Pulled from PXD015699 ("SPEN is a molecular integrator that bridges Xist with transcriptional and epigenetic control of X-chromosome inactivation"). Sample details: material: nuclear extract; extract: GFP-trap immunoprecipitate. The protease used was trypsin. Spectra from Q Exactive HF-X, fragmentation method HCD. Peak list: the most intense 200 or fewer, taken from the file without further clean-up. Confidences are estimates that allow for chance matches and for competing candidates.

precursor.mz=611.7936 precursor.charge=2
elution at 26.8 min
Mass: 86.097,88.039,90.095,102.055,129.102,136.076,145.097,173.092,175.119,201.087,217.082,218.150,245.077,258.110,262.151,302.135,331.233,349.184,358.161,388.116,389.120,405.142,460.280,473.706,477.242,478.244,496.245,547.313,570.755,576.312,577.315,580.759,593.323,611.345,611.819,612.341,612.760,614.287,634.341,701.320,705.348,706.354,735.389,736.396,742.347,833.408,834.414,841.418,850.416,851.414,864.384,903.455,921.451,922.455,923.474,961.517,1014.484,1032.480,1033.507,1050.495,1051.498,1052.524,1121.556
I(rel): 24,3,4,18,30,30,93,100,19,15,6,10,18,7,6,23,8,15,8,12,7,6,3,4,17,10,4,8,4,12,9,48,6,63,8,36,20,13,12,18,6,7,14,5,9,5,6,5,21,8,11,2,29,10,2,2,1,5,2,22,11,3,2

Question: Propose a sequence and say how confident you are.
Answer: TAEADTSSELAK
Reliability: 0.99

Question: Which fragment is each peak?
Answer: [(86.097, "L/I immonium"), (88.039, "D immonium"), (102.055, "E immonium"), (129.102, "y1-H2O"), (145.097, "a2"), (173.092, "b2"), (201.087, "int AE"), (217.082, "int DT"), (218.150, "y2"), (302.135, "b3"), (331.233, "y3"), (460.280, "y4"), (547.313, "y5"), (634.341, "y6"), (735.389, "y7"), (736.396, "y7 13C"), (850.416, "y8"), (851.414, "y8 13C"), (921.451, "y9"), (922.455, "y9 13C"), (1032.480, "y10-H2O"), (1050.495, "y10"), (1051.498, "y10 13C")]

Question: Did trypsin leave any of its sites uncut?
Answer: There are none.

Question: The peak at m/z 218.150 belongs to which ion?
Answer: The peak at m/z 218.150 belongs to y2, i.e. the last 2 residues (AK), charge 1+.